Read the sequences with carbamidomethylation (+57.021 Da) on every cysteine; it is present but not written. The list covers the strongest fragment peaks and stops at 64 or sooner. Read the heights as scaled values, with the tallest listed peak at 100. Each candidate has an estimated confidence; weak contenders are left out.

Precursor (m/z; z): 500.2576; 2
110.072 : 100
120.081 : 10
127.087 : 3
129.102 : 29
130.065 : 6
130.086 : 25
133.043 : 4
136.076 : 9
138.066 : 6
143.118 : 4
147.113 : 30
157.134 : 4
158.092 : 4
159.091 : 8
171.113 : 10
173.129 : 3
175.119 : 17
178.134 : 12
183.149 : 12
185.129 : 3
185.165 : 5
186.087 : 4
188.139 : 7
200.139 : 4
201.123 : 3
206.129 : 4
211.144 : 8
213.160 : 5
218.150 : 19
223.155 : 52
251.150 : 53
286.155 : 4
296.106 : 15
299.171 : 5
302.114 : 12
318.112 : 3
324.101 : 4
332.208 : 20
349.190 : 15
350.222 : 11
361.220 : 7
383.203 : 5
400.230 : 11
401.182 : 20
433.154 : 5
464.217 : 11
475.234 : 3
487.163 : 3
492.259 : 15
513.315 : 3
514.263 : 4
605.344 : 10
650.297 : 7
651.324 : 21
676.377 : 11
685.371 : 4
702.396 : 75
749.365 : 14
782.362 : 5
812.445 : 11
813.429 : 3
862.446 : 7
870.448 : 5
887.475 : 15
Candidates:
1) HLVWDMAK - 99%
Modifications: none; Precursor mass error: -0.1 ppm; Bond coverage: 7 of 7; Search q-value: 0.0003; Observed mass: 998.501 Da; Residues whose order the peaks leave open: none
Ions assigned:
110.072 : 100 "imm. H"
120.081 : 10 "unknown"
127.087 : 3 "unknown"
129.102 : 29 "y1-H2O"
130.065 : 6 "unknown"
130.086 : 25 "y1-NH3"
133.043 : 4 "unknown"
136.076 : 9 "unknown"
138.066 : 6 "unknown"
143.118 : 4 "unknown"
147.113 : 30 "y1"
157.134 : 4 "unknown"
158.092 : 4 "unknown"
159.091 : 8 "imm. W"
171.113 : 10 "unknown"
173.129 : 3 "unknown"
175.119 : 17 "unknown"
178.134 : 12 "unknown"
183.149 : 12 "unknown"
185.129 : 3 "unknown"
185.165 : 5 "int(LV-CO)"
186.087 : 4 "unknown"
188.139 : 7 "unknown"
200.139 : 4 "y2-H2O"
201.123 : 3 "y2-NH3"
206.129 : 4 "unknown"
211.144 : 8 "unknown"
213.160 : 5 "int(LV)"
218.150 : 19 "y2"
223.155 : 52 "a2"
251.150 : 53 "b2"
286.155 : 4 "int(VW)"
296.106 : 15 "unknown"
299.171 : 5 "unknown"
302.114 : 12 "int(WD)"
318.112 : 3 "int(DMA)"
324.101 : 4 "unknown"
332.208 : 20 "b3-H2O"
349.190 : 15 "y3"
350.222 : 11 "b3"
361.220 : 7 "unknown"
383.203 : 5 "unknown"
400.230 : 11 "unknown"
401.182 : 20 "int(VWD)"
433.154 : 5 "int(WDM)"
464.217 : 11 "y4"
475.234 : 3 "unknown"
487.163 : 3 "unknown"
492.259 : 15 "unknown"
513.315 : 3 "unknown"
514.263 : 4 "int(LVWD)"
605.344 : 10 "unknown"
650.297 : 7 "y5"
651.324 : 21 "b5"
676.377 : 11 "unknown"
685.371 : 4 "unknown"
702.396 : 75 "unknown"
749.365 : 14 "y6"
782.362 : 5 "b6"
812.445 : 11 "unknown"
813.429 : 3 "unknown"
862.446 : 7 "y7"
870.448 : 5 "unknown"
887.475 : 15 "unknown"

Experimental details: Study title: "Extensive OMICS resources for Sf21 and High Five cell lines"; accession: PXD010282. Species listed for the study: Spodoptera frugiperda and Trichoplusia ni. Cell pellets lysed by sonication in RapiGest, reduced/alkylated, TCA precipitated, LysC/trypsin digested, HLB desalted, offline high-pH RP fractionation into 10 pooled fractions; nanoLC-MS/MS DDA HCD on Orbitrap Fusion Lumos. Conditions of this sample: strain: Sf21; material: cells; extract: tryptic peptides, high pH reversed-phase prefractionated; method: MaxQuant Andromeda peak list, HCD FTMS. The enzyme used for digestion was trypsin. Fragments with a clear isotope pattern were recalculated as singly charged ions.